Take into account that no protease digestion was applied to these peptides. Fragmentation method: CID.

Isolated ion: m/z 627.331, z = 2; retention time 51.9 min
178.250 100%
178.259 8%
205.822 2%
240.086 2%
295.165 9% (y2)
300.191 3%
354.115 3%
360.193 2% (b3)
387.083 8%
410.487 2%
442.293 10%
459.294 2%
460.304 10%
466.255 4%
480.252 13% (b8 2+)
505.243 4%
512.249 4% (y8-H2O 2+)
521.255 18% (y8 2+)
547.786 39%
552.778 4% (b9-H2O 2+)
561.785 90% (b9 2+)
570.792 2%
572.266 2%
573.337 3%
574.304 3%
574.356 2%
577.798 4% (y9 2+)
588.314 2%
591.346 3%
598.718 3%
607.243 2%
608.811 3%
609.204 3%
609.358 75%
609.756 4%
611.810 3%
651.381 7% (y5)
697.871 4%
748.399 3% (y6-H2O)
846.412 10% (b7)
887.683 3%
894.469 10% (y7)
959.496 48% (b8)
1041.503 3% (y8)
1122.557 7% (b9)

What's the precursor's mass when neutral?
Computed: 1252.647 Da. Method: (m/z − 1.00728) × 2.

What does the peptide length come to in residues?
Residue count: 10.

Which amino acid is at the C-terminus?
Leucine or isoleucine, written L/I.

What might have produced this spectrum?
{"VLM[Oxidation]QDSRLYL": "99%"}

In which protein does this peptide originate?
Cyclin-dependent kinase 1 (CDK1, P06493), residues 69 to 78.

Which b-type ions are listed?
b3, b7, b8 and b9.

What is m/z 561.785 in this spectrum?
The peak at m/z 561.785 is assigned to b9 2+, which represents the first 9 residues (VLMQDSRLY), charge 2+.